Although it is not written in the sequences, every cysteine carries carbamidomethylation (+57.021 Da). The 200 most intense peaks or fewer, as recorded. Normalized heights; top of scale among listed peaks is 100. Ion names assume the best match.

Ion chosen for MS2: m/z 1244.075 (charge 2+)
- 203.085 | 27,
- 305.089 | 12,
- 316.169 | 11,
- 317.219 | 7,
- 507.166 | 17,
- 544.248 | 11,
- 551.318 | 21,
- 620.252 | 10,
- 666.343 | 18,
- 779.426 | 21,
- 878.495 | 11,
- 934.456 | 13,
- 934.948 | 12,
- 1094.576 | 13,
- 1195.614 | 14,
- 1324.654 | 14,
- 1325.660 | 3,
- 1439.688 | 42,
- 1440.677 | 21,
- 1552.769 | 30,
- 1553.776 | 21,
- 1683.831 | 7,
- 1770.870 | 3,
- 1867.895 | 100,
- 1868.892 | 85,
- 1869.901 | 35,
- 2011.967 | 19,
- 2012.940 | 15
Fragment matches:
- b2, 203.085
- internal CGS, 305.089
- b3, 316.169
- y3, 317.219
- y5, 551.318
- b6, 620.252
- y6, 666.343
- y7, 779.426
- y8, 878.495
- y17++, 934.456
- y10, 1094.576
- y11, 1195.614
- y12, 1324.654
- y12 13C, 1325.660
- y13, 1439.688
- y14, 1552.769
- y14 13C, 1553.776
- y15, 1683.831
- y16, 1770.870
- y17, 1867.895
- y17 13C, 1868.892
- y17 13C2, 1869.901
- y19, 2011.967
Best candidate: AMICGSPSMLDETSEVLDSFGLK
Confidence in the match: secure
Other possibilities: n/a
Formula: C105H171N25O38S3; Calculated mass: 2486.1379 Da; Intensity explained: 88%; Bonds covered: 16 of 22; Source protein: Ferredoxin--NADP reductase (fpr-I, Q88MD5); Protein positions: 217-239

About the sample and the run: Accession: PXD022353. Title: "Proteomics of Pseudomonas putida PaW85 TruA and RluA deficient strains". Sample source (organism): Pseudomonas putida KT2440. Sample conditions: strain: PaW85 (KT2440 isogenic); material: whole cells; genotype: rluA deletion; medium: M9 glucose + casamino acids; time: mid-log phase. Proteins were digested with trypsin. Mass spectrometer used: LTQ Orbitrap XL.